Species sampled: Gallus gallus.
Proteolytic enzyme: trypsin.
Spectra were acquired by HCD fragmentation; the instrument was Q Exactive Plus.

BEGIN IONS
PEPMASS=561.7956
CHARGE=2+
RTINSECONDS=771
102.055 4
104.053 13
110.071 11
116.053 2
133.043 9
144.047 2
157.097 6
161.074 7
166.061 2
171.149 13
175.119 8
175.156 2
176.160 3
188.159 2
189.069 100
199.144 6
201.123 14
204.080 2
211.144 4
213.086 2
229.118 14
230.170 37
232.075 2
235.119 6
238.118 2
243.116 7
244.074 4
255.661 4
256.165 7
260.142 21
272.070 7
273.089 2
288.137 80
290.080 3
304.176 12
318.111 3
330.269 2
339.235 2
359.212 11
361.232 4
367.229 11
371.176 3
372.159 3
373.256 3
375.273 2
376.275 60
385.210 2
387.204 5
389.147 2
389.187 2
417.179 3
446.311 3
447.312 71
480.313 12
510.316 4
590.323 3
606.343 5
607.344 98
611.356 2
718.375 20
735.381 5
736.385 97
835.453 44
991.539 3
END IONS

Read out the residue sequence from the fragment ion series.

The precursor appears at m/z 561.7956 with charge 2+; its neutral mass is 1121.577 Da.

y series from the C-terminal end, starting value H2O + H+ (19.018):
y1 376.275: +357.257 = K(+229.16)
y2 447.312: +71.037 = A
y3 607.344: +160.032 = C(+57.02)
y4 736.385: +129.041 = E
y5 835.453: +99.068 = V
y? 991.539: +156.086 = possibly R, or G + V (order not shown)
From the last y ion up to MH+: 131.04 = M

In the b series, reading runs from the N-terminus and begins at a proton (1.007):
b2 189.069: +188.062 = possibly G + M, or S + T (order not shown)
b3 288.137: +99.068 = V
b4 387.204: +99.067 = V

From b 189.069, y 991.539 and the neutral mass: 57.02 = G

Match = MGVVEC(+57.02)AK(+229.16), mass (calc.) = 1121.578 Da.

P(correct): 0.99
Annotation:
376.275: y1+ +K(+229.16)
447.312: y2+ +A
607.344: y3+ +C(+57.02)
736.385: y4+ +E
835.453: y5+ +V
991.539: y7+ +GV
189.069: b2+ +MG
288.137: b3+ +V
387.204: b4+ +V
718.375: y4-H2O+
161.074: a2+
260.142: a3+
359.212: a4+
157.097: int GV
171.149: int VV-CO
199.144: int VV
201.123: int VE-CO
204.080: int C(+57.02)A-CO
229.118: int VE
232.075: int C(+57.02)A
256.165: int GVV
272.070: int EC(+57.02)-H2O
290.080: int EC(+57.02)
385.210: int GVVE
389.147: int VEC(+57.02)
102.055: imm E
104.053: imm M
133.043: imm C(cam)
230.170: tag ion